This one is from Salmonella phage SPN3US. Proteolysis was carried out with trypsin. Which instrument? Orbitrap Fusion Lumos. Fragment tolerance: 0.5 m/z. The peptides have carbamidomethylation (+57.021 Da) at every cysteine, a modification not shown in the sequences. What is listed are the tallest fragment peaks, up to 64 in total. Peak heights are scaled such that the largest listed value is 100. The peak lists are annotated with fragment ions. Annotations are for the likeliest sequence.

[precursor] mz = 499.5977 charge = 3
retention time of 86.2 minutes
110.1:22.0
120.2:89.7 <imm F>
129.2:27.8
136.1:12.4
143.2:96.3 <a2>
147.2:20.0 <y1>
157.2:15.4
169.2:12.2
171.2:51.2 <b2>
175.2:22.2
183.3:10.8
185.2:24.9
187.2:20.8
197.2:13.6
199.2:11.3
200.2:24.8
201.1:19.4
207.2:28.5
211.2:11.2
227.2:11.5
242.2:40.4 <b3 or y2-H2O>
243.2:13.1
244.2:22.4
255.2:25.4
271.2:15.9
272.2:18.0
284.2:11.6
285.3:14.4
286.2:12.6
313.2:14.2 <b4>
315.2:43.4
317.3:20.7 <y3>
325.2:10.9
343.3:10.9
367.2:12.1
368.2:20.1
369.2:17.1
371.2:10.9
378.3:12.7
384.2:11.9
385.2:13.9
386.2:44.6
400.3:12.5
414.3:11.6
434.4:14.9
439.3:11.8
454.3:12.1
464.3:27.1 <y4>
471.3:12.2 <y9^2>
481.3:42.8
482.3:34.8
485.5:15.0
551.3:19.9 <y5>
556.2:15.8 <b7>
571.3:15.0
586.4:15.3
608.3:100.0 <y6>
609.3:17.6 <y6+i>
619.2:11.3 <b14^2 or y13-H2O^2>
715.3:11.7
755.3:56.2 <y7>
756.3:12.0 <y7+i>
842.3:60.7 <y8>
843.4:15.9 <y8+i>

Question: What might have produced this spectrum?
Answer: GLAAGADVSFGSFGLK
Conf.: 99%

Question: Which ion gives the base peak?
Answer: What appears at m/z 608.3 is y6, namely the last 6 residues (GSFGLK), charge 1+.